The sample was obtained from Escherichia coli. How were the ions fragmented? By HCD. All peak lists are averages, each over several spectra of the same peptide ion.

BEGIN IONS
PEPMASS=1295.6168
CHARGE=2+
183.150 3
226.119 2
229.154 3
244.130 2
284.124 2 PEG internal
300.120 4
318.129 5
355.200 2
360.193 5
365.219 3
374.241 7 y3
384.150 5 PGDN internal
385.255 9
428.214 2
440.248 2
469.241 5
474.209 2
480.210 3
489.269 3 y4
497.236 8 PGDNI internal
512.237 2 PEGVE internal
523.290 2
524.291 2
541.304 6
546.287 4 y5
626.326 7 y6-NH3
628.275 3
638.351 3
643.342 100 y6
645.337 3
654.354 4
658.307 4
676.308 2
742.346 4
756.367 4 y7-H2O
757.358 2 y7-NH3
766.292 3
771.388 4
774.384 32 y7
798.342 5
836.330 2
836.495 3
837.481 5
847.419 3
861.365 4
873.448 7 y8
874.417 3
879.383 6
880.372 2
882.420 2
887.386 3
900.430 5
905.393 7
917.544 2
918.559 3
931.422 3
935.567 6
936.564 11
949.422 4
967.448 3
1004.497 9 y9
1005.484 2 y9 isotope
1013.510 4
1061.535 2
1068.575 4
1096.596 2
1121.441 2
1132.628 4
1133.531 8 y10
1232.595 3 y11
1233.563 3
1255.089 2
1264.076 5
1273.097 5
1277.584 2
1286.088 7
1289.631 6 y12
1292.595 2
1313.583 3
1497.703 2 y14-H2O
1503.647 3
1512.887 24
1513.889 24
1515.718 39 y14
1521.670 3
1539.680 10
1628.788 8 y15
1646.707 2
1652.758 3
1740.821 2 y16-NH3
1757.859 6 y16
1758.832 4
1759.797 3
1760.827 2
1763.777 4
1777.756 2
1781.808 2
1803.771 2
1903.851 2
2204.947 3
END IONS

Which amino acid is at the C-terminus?
Lysine [K].

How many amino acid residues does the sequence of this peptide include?
24 residues.

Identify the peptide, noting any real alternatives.
TTD(co2)VTGTIELPEGVEMVMPGDNIK [very strong, 99%]

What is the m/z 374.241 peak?
The signal at m/z 374.241 corresponds to y3, namely the last 3 residues (NIK), charge 1+.

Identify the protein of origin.
Elongation factor Tu 2 (tufB, P0CE48), residues 335 to 358 (other genes whose proteins hold it: 1).

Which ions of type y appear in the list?
y3, y4, y5, y6, y7, y8, y9, y10, y11, y12, y14, y15 and y16.